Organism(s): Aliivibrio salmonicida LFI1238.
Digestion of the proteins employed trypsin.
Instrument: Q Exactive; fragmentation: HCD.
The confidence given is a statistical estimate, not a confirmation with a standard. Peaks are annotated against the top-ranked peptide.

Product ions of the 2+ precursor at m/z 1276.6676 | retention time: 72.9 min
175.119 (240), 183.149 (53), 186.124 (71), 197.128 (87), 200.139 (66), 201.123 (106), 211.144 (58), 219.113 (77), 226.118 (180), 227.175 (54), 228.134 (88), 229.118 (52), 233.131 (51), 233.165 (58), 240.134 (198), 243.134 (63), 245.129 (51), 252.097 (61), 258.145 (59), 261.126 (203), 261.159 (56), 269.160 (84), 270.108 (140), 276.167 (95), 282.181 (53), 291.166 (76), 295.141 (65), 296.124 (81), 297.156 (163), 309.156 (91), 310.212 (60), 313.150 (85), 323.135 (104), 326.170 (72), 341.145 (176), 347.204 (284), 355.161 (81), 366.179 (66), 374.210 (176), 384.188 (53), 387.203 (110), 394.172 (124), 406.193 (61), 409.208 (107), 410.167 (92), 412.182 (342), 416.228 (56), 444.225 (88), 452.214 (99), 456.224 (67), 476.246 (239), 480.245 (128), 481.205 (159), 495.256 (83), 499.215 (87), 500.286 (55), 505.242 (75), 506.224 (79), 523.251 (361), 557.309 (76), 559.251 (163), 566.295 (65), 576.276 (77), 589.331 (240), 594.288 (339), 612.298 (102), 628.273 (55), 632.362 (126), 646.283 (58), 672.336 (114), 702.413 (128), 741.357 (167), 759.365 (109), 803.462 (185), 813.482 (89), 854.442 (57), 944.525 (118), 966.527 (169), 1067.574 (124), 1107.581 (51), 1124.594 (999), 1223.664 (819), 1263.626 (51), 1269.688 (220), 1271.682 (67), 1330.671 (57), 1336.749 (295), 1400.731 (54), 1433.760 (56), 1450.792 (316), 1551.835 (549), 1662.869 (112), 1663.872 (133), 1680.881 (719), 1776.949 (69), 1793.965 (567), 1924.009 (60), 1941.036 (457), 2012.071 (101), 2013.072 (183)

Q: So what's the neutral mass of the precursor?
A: Using (m/z − 1.00728) × 2, the mass is 2551.321 Da.

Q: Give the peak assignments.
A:
175.119  y_1
276.167  y_2
347.204  y_3
476.246  y_4
589.331  y_5
702.413  y_6
803.462  y_7
966.527  y_8
1067.574  y_9
1124.594  y_10
1223.664  y_11
1336.749  y_12
1450.792  y_13
1551.835  y_14
1680.881  y_15
1793.965  y_16
1941.036  y_17
2012.071  y_18
201.123  b_2
612.298  b_7
759.365  b_8
1433.760  y_13-NH3
1662.869  y_15-H2O
1776.949  y_16-NH3
1924.009  y_17-NH3
355.161  b_4-H2O
452.214  b_5-H2O
523.251  b_6-H2O
594.288  b_7-H2O
741.357  b_8-H2O
854.442  b_9-H2O
200.139  int NI-CO
219.113  int AF
226.118  int GPA
227.175  int LL
228.134  int NI
229.118  int ID
233.165  int FI-CO
240.134  int PAA
243.134  int IE
258.145  int VGT
261.159  int FI
270.108  int DGP
297.156  int GPAA
341.145  int DGPA
387.203  int PAAF
500.286  int PAAFI
1663.872  y_15-H2O M+1
2013.072  y_18 M+1

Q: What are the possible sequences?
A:
#1 SIDGPAAFIETNIVGTYTLLEATR | 0.99

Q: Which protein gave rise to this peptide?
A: dTDP-glucose 4,6-dehydratase (rmlB, B6EPD7), residues 89 to 112.

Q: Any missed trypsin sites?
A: Zero missed sites.

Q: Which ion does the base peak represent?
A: That's y_10 at m/z 1124.594, in other words the last 10 residues (GTYTLLEATR), charge 1+.

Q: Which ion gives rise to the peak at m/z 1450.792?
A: The signal at m/z 1450.792 corresponds to y_13, namely the last 13 residues (NIVGTYTLLEATR), charge 1+.